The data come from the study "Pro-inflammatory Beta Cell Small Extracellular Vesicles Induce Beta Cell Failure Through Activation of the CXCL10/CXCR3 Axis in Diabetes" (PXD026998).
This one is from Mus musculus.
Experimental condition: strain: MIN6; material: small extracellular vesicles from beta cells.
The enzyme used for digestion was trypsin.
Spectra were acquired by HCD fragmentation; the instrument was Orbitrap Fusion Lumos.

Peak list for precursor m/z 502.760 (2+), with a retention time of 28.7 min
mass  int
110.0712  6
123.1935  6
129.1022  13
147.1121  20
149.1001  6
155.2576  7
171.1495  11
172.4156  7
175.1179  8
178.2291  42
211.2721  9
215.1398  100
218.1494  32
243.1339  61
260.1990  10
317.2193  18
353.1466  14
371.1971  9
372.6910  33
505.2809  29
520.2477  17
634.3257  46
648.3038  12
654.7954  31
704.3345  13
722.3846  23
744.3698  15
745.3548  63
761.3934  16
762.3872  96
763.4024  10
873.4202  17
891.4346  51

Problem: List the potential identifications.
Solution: LEQEGMVAK
How sure: high
Competing matches: n/a

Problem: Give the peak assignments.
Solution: 129.1022 = y1-H2O, 147.1121 = y1, 215.1398 = a2, 218.1494 = y2, 243.1339 = b2, 317.2193 = y3, 371.1971 = b3, 372.6910 = y7-H2O^2+, 505.2809 = y5, 634.3257 = y6, 744.3698 = y7-H2O, 745.3548 = y7-NH3, 762.3872 = y7, 873.4202 = y8-H2O, 891.4346 = y8

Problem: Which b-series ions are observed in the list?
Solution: b2 and b3.

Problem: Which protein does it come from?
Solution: Protein mono-ADP-ribosyltransferase PARP4 (Parp4, E9PYK3), residues 1886 to 1894.

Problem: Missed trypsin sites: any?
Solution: None were missed.